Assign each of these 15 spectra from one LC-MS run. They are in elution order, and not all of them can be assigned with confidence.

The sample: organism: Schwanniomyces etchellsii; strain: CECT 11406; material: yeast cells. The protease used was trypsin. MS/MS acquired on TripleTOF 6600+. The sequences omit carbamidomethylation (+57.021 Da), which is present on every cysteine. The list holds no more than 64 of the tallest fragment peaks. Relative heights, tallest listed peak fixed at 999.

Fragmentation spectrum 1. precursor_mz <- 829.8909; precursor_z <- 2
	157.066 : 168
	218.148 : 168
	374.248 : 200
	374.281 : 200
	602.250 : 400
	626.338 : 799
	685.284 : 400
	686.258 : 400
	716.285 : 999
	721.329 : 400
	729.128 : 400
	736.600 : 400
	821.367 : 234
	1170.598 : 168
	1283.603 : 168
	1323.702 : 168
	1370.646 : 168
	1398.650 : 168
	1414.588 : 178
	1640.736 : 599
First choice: SSNSNETVVDDHRAK
Certainty: toss-up
Competing matches: none
Fragment matches: y2+ at 218.148, y3+ at 374.248, y5+ at 626.338, b13++ at 721.329, p-NH3++ at 821.367, y11+ at 1283.603, y12+ at 1370.646

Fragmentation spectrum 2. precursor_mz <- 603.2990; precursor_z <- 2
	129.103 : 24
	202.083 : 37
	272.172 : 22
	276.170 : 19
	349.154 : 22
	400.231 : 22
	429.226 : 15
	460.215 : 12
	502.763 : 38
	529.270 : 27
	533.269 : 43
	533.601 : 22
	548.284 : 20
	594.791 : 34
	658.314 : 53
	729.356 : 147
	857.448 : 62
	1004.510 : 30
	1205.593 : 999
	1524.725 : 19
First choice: none found

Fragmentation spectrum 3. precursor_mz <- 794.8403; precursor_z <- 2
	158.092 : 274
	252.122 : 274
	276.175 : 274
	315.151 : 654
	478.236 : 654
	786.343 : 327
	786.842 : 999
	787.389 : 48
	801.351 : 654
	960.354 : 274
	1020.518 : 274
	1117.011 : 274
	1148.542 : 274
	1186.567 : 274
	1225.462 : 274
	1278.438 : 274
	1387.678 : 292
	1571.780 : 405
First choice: not identified

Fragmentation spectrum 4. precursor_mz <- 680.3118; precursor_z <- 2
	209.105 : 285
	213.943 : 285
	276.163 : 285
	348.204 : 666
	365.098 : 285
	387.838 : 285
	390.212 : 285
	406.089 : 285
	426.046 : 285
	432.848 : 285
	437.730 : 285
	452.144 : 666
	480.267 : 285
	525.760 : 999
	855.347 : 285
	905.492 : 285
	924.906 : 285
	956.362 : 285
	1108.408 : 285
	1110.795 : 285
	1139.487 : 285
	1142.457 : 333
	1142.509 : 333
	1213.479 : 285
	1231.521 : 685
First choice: not identified

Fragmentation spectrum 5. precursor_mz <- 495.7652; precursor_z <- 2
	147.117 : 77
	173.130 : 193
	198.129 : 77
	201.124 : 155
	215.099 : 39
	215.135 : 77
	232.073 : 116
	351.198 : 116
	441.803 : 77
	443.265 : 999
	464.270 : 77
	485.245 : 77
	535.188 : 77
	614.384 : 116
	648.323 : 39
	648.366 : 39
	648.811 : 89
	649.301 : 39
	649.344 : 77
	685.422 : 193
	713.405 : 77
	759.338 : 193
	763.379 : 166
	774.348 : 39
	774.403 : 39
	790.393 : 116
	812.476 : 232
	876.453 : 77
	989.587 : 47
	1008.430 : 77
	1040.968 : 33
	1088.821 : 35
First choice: no peptide assigned

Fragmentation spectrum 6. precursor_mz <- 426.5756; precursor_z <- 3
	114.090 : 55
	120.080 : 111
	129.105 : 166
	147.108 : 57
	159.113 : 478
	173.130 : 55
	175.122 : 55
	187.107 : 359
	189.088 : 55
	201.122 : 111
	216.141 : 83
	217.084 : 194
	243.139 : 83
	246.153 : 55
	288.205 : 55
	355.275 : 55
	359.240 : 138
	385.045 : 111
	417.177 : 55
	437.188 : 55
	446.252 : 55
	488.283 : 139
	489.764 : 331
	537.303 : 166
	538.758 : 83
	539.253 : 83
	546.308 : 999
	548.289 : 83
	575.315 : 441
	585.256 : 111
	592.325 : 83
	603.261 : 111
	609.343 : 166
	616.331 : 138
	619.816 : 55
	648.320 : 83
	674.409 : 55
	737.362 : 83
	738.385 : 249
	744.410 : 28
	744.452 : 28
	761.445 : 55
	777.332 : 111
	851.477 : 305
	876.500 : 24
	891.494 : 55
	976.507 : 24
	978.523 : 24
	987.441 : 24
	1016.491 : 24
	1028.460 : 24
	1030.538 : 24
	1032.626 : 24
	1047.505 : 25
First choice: SVLSFKPGDTVK
Certainty: likely
Competing matches: none
Fragment matches: F immonium at 120.080, a2+ at 159.113, LS-CO internal at 173.130, b2+ at 187.107, LS internal at 201.122, y8++ at 446.252, y9++ at 489.764, y10-H2O++ at 537.303, y10++ at 546.308, y6+ at 616.331, y8+ at 891.494, y9+ at 978.523
Likely also present: SEAVESVSEAIR, 3+, precursor 426.22. Ions: y2+ at 288.205, y3+ at 359.240, y4+ at 488.283, y5+ at 575.315, b6+ at 603.261

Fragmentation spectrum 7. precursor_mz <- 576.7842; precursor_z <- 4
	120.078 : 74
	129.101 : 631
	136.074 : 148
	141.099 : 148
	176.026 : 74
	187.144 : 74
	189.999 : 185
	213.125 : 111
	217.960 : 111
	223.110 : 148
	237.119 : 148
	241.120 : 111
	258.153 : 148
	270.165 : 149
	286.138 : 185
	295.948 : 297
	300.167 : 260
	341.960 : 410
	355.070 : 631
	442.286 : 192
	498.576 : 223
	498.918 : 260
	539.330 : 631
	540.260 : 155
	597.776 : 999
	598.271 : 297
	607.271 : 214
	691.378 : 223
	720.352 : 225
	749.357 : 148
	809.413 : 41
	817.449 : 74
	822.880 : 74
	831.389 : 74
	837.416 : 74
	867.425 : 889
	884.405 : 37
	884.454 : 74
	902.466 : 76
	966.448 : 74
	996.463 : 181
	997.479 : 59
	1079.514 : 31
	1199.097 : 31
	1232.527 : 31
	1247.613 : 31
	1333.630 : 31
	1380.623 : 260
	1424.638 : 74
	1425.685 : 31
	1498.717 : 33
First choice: no reliable match

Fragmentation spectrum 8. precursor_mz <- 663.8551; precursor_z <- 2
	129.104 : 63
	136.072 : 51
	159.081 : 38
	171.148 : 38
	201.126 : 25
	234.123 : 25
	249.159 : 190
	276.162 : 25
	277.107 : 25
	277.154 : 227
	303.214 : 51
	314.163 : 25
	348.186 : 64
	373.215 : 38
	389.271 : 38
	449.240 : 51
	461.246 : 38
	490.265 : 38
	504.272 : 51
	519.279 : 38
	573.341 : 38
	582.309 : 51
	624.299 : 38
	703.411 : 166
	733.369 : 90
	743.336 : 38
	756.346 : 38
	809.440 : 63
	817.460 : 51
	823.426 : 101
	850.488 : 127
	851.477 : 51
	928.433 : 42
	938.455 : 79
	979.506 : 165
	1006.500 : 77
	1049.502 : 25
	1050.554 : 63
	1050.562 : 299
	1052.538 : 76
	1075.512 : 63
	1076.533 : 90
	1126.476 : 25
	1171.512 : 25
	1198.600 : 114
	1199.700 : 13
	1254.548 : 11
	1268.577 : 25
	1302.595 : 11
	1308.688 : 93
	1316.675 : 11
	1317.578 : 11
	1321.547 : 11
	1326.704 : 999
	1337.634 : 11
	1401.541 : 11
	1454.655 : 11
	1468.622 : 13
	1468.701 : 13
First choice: YLAEFAISEKR
Certainty: very likely
Competing matches: none
Explained intensity: 51%; Residues whose order the peaks leave open: Y1-L2, A6-I7, S8-E9, K10-R11
Fragment matches: a2+ at 249.159, b2+ at 277.154, y2+ at 303.214, b3+ at 348.186, y8++ at 490.265, y4+ at 519.279, b5+ at 624.299, y6+ at 703.411, y7+ at 850.488, y8+ at 979.506, b9-H2O+ at 1006.500, y9+ at 1050.554, p+ at 1326.704

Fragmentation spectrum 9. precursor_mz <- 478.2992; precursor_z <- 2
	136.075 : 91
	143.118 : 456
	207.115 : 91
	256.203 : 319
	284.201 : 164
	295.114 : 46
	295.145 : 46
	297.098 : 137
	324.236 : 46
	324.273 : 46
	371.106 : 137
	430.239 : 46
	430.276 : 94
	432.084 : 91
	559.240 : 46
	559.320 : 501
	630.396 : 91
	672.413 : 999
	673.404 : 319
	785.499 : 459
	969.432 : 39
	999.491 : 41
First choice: no reliable match

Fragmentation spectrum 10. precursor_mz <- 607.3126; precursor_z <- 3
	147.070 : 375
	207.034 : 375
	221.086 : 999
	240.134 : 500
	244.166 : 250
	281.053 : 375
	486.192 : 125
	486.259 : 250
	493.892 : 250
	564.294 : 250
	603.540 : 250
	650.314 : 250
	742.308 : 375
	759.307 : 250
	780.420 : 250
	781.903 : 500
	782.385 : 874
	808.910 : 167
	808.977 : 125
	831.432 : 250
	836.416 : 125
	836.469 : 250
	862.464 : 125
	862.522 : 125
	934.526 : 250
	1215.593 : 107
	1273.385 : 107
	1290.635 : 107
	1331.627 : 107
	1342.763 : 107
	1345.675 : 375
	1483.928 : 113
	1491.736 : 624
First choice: no confident match

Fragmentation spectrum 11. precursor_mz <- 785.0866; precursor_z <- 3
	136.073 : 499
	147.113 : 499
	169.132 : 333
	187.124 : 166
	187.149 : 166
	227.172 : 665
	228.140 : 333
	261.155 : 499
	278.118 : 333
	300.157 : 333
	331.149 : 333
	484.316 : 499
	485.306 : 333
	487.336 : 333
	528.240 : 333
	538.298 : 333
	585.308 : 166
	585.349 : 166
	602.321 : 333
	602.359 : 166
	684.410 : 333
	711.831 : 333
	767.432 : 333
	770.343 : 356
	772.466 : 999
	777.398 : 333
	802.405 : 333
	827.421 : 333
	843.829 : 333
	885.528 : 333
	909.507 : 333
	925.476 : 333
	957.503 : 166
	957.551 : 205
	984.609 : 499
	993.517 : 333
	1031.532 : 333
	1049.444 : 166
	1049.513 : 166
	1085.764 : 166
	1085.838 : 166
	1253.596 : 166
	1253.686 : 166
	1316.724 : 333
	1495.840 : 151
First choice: IEKIPGGDVEDSEVLDGILLNK
Certainty: very likely
Competing matches: none
Explained intensity: 25%; Residues whose order the peaks leave open: I1-I4, P5-V9, E10-E13, D16-L20
Fragment matches: y1+ at 147.113, y2+ at 261.155, b4+ at 484.316, y7+ at 772.466, y8+ at 885.528, b9+ at 909.507, y9+ at 984.609

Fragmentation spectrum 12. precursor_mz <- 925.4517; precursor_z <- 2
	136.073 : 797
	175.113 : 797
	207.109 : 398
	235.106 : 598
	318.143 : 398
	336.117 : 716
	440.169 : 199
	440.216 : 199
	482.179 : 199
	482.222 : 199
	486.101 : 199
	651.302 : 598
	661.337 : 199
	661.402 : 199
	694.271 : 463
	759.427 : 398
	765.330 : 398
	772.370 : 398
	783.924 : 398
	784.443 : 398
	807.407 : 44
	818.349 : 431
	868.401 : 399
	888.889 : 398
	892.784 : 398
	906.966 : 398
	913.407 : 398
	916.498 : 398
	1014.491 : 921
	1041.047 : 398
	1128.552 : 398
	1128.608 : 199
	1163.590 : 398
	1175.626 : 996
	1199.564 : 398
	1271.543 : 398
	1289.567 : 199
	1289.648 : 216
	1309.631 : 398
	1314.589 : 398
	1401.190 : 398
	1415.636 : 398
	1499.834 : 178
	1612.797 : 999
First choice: not identified

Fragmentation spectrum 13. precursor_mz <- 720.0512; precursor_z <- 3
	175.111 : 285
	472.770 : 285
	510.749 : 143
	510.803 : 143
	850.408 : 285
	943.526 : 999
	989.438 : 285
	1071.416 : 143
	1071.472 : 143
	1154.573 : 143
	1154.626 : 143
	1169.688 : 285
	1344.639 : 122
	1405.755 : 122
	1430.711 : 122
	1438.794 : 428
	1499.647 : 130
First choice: WTQLETTELLPGDIVSVTR
Certainty: toss-up
Competing matches: none
Fragment matches: y9+ at 943.526, b8+ at 989.438, y11+ at 1169.688

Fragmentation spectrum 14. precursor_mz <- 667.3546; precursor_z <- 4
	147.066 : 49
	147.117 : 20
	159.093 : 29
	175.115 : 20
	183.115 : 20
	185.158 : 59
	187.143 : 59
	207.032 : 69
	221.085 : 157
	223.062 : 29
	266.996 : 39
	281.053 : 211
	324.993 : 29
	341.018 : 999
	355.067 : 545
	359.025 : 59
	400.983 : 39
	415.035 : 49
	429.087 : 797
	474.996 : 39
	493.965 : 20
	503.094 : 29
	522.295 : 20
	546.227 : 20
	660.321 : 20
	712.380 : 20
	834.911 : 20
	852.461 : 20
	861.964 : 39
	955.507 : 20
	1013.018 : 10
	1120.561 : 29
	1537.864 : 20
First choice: VLTLTDDWSVLSQIKDKSDEFVK
Certainty: toss-up
Competing matches: none
Fragment matches: W immonium at 159.093, y4+ at 522.295, y12++ at 712.380, y7+ at 852.461, y15++ at 861.964, y19++ at 1120.561

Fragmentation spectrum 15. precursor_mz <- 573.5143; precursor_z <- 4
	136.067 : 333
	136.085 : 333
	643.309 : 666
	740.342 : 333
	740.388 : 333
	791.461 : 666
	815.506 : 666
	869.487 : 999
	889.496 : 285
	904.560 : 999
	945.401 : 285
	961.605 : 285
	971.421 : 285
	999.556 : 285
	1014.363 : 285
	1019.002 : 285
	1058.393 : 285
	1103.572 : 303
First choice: no reliable match